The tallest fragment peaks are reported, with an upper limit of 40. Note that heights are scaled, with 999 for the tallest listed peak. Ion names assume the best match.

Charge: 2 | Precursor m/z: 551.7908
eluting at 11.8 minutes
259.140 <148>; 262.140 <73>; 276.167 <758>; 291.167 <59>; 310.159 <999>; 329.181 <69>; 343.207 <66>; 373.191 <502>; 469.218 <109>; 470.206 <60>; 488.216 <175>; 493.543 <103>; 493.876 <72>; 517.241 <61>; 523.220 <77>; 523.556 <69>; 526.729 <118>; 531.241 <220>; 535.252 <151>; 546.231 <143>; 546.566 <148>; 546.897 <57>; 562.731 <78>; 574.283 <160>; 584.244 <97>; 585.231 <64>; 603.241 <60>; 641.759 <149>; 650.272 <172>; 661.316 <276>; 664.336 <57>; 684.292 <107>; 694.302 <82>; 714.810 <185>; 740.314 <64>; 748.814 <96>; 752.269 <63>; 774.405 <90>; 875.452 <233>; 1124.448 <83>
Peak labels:
291.17: y3 +GSK
574.28: y6 +PAD
661.32: y7 +S
774.41: y8 +L
875.45: y9 +T
329.18: b3 +LNT
Ranked matches: {"LNTLSPADGSK": "probable"}
Intensity explained: 14%
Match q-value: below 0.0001

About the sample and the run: Digestion protease: trypsin. Mass spectrometer: Orbitrap Exploris 480. Fragmentation method: HCD.